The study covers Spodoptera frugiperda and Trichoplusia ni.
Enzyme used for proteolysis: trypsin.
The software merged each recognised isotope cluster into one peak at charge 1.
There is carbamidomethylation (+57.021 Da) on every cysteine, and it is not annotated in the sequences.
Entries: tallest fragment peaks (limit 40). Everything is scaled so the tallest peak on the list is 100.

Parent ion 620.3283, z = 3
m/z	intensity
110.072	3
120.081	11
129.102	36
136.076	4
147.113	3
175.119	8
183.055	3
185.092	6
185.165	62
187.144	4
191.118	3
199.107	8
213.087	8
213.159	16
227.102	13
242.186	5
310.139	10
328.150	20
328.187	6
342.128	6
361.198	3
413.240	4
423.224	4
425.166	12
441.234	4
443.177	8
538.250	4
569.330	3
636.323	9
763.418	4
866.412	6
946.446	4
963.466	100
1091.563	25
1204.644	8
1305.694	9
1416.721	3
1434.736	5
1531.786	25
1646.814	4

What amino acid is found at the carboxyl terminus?
The residue is arginine (R).

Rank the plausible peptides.
#1 LVDPETLKPTEFQWR (99%)

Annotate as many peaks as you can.
175.119 y1+; 361.198 y2+; 636.323 y4+; 866.412 y6+; 963.466 y7+; 1091.563 y8+; 1204.644 y9+; 1305.694 y10+; 1434.736 y11+; 1531.786 y12+; 1646.814 y13+; 213.159 b2+; 328.187 b3+; 946.446 y7-NH3+; 1416.721 y11-H2O+; 185.165 a2+; 185.092 int DP-CO; 199.107 int PT; 213.087 int DP; 227.102 int PE; 242.186 int LK; 310.139 int PET-H2O; 328.150 int PET; 342.128 int DPE; 441.234 int PETL; 443.177 int DPET; 569.330 int PETLK; 120.081 immonium F

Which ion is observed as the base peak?
m/z 963.466 = y7+; the last 7 residues (PTEFQWR), charge 1+.

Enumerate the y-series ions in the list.
y1, y2, y4, y6, y7, y8, y9, y10, y11, y12 and y13.

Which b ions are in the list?
b2 and b3.